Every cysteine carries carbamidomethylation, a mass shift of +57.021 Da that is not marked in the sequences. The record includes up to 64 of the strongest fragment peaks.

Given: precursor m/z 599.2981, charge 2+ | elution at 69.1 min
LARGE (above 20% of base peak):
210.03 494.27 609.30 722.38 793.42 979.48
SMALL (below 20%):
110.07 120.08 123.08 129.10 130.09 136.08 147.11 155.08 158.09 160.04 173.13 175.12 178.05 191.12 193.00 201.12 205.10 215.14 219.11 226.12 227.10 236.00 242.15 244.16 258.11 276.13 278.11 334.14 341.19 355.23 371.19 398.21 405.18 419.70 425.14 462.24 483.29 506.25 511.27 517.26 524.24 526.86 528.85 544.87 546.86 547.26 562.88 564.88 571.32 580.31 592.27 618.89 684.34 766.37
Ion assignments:
175.12: y1 +R
494.27: y4 +GYV
609.30: y5 +D
722.38: y6 +L
793.42: y7 +A
979.48: y9 +GE
219.11: b2 +AF
276.13: b3 +G
405.18: b4 +E
158.09: y1-NH3
592.27: y5-NH3
191.12: a2
205.10: internal-FG
258.11: internal-GEA
334.14: internal-FGE
371.19: internal-GEAL
120.08: immonium F
136.08: immonium Y
Leading candidate: AFGEALDGYVR, probability 99%
PTMs: none | Formula: C54H80N14O17 | Precursor error: -0.8 ppm | Intensity explained: 75% | Source protein: Alpha-1,3/1,6-mannosyltransferase ALG2 (CHLRE_02g095147v5, A0A2K3E1V4) | Residues: 438-448 | Measured neutral mass: 1196.582 Da | Stretches of unproven order: A1-F2, G8-V10

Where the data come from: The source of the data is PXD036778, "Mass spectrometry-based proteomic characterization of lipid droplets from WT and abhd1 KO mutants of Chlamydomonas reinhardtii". The sample was obtained from Chlamydomonas reinhardtii. Recorded for this sample: material: isolated lipid droplets; treatment: nitrogen starvation; genotype: abhd1-1 knockout. For digestion, trypsin was used. Acquisition was done on Q Exactive HF.